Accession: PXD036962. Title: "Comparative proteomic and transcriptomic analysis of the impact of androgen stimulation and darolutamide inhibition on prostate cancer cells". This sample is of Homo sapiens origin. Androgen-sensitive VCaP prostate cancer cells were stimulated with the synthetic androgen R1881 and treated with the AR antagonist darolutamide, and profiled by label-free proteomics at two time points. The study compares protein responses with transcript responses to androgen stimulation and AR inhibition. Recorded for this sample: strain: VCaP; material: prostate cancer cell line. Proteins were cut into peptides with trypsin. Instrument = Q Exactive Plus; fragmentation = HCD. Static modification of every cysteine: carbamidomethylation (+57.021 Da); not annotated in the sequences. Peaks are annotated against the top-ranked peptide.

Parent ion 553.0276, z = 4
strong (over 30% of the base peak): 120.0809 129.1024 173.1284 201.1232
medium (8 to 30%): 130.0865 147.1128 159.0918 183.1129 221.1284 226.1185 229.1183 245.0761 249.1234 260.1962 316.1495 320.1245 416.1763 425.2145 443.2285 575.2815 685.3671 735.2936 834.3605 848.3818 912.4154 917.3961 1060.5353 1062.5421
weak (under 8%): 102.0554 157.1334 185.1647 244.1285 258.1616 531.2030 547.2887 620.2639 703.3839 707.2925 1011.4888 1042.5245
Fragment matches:
ion	m/z
y1 +K	147.1128
y2 +I	260.1962
y8	1062.5421
b2 +ID	229.1183
b8	848.3818
y1-H2O	129.1024
y1-NH3	130.0865
b8-NH3++	416.1763
a2	201.1232
TVD internal	316.1495
DGF internal	320.1245
E immonium	102.0554
F immonium	120.0809
W immonium	159.0918
Putative peptide: IDGDKDGFVTVDELKDW[+15.9949]IK
Confidence: doubtful
Observed mass: 2208.081 Da